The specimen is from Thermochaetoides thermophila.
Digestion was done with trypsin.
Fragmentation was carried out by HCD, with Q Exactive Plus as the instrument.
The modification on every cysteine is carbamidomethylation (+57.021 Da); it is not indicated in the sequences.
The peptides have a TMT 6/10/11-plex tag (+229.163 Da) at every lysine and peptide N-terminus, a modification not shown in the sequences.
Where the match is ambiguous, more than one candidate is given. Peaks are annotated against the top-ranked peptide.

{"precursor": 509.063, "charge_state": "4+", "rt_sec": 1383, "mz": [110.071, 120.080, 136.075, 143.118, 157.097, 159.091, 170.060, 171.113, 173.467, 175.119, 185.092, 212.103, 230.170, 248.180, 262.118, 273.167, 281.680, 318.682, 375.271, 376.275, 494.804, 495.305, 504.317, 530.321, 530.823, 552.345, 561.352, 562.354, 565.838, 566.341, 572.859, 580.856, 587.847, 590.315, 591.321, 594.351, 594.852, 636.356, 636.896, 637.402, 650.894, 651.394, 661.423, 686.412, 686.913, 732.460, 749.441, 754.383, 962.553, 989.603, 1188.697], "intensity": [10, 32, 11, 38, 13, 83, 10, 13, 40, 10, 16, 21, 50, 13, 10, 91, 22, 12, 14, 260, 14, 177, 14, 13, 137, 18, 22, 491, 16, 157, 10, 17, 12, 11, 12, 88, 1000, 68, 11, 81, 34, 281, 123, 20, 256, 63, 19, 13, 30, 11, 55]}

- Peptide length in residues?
  It contains 13 residues.

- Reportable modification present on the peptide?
  Negative.

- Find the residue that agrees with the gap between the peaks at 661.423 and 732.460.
  Gap of 71.037 observed, consistent with residue mass 71.037 for alanine (A).

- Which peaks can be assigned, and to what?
  376.275 y1 +K, 562.354 y2 +W, 281.680 y2++, 661.423 y3 +V, 732.460 y4 +A, 989.603 b5, 495.305 b5++, 530.823 b6++ +A, 566.341 b7++ +A, 1188.697 b8 +G, 594.852 b8++, 651.394 b9++ +I, 686.913 b10++ +A, 273.167 y2-NH3++, 143.118 int GI-CO, 171.113 int GI, 159.091 immonium W, 230.170 whole tag

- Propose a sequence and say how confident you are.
  1. KTSVDAAGIAVWK 99%

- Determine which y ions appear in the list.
  y1, y2, y3 and y4.

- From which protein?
  3-hydroxyisobutyryl-CoA hydrolase (CTHT_0061360, G0SFA5, Chaetomium thermophilum), residues 502 to 514.

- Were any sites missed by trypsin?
  1 left uncut: after K1.